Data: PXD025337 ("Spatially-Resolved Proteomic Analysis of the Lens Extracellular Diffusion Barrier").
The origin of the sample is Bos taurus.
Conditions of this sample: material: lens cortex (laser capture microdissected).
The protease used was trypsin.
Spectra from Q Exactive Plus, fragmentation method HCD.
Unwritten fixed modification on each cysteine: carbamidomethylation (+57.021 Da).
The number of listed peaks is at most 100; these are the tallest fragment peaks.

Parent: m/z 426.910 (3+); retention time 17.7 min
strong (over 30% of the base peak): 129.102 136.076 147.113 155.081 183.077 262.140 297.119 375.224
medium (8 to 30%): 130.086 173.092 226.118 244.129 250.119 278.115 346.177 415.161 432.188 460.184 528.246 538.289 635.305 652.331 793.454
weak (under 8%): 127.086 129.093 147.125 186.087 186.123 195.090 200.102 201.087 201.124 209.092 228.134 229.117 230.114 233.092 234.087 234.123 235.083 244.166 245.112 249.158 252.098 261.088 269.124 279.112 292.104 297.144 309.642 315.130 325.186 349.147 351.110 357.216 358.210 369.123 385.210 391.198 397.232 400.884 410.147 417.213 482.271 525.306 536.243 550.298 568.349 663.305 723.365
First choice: TQAGKPQPLNPK
Estimated probability: 0.45
Precursor neutral mass: 1277.708 Da
Peak assignments: 129.102 = y(1)-H2O; 147.113 = y(1); 130.086 = y(1)-NH3; 793.454 = y(7); 568.349 = y(5); 244.166 = y(2); 230.114 = b(2); 397.232 = y(7)^2; 525.306 = y(10)^2; 358.210 = y(3)